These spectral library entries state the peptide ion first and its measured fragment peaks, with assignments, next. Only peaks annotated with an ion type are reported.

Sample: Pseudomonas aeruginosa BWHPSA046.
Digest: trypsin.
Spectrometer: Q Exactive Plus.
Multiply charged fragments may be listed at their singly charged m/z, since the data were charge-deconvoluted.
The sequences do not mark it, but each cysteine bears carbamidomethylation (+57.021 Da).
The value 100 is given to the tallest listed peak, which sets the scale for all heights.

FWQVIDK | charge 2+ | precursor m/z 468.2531
72.082 [29%] (imm. V)
84.045 [6%] (imm. Q-NH3)
84.082 [21%] (imm. K-NH3)
86.097 [100%] (imm. L/I)
101.072 [4%] (imm. Q)
120.081 [61%] (imm. F)
129.102 [10%] (y1-H2O)
130.086 [4%] (y1-NH3)
147.113 [11%] (y1)
159.091 [10%] (imm. W)
262.141 [9%] (y2)
306.160 [10%] (a2)
334.154 [7%] (b2)
375.227 [12%] (y3)
474.290 [10%] (y4)
585.327 [9%] (y5-NH3)
602.351 [10%] (y5)
788.420 [11%] (y6)
Posterior probability: 0.99